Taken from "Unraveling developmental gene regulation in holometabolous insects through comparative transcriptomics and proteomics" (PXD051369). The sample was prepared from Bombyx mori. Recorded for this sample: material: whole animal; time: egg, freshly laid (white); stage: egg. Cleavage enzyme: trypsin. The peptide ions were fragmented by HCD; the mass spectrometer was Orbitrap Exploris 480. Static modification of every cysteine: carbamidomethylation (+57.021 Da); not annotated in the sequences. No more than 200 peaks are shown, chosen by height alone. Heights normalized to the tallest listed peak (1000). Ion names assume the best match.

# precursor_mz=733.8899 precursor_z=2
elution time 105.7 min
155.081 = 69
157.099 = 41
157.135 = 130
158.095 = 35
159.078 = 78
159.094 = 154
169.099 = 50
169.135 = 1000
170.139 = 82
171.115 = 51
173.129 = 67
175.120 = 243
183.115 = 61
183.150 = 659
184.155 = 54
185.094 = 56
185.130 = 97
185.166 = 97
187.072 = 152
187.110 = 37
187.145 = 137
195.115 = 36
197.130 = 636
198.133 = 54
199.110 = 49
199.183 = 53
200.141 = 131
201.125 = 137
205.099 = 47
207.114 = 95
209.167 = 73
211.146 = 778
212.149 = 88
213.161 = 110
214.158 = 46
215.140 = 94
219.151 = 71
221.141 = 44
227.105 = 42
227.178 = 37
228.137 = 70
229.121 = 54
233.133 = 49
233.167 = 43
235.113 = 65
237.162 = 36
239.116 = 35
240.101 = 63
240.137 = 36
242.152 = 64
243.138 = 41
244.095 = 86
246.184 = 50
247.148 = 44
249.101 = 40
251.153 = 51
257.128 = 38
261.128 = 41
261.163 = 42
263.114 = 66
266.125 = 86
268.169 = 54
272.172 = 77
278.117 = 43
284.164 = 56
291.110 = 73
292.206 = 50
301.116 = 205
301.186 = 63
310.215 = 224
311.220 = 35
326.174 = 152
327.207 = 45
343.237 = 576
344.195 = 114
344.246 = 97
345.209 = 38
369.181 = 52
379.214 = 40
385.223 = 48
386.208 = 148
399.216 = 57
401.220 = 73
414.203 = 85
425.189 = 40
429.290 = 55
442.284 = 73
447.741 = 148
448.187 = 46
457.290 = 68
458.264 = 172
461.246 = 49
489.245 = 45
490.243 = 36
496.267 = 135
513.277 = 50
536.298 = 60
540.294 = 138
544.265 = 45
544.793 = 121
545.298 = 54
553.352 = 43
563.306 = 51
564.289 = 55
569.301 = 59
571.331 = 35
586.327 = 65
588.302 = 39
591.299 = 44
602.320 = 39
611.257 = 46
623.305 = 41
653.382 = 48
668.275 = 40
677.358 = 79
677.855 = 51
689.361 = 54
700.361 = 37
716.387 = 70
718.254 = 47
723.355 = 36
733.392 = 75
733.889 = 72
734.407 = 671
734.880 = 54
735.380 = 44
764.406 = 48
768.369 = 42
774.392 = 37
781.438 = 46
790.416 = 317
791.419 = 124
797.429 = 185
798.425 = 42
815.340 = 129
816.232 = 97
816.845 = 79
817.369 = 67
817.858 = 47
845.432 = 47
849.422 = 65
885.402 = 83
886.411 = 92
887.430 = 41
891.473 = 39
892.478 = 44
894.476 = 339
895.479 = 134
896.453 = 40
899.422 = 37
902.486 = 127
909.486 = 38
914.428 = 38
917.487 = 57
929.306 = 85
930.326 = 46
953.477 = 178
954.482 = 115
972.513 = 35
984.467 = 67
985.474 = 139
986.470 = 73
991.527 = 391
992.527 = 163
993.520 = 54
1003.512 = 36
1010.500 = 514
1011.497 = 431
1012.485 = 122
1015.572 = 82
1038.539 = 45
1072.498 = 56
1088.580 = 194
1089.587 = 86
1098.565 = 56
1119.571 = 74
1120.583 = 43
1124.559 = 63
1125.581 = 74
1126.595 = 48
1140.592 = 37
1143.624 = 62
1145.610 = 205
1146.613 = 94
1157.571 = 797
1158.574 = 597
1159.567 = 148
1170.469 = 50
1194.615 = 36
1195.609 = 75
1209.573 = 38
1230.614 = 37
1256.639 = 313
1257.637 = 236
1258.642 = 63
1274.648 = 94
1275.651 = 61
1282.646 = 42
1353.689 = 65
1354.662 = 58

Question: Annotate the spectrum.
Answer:
* 246.18 = y2
* 343.24 = y3
* 458.26 = y4
* 586.33 = y5
* 790.42 = y7
* 953.48 = y8
* 1010.50 = y9
* 1157.57 = y10
* 1256.64 = y11
* 1353.69 = y12
* 211.15 = b2
* 310.22 = b3
* 1124.56 = b10
* 569.30 = y5-NH3
* 292.21 = b3-H2O
* 716.39 = b7-H2O
* 183.15 = a2
* 733.89 = parent(2+)
* 278.12 = internal GYG
* 401.22 = internal PVFG
* 448.19 = internal GFQD
* 564.29 = internal PVFGY
* 184.16 = a2 iso1
* 212.15 = b2 iso1
* 311.22 = b3 iso1
* 791.42 = y7 iso1
* 954.48 = y8 iso1
* 1011.50 = y9 iso1
* 1158.57 = y10 iso1
* 1159.57 = y10 iso2
* 1257.64 = y11 iso1
* 1258.64 = y11 iso2

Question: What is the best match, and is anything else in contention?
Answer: LPVFGYGFQDPVK (99%)

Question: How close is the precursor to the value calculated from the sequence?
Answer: Error +3.2 ppm vs. calculated m/z 733.8876.

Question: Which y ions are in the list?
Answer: y2, y3, y4, y5, y7, y8, y9, y10, y11 and y12.

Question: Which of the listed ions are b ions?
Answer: b2, b3 and b10.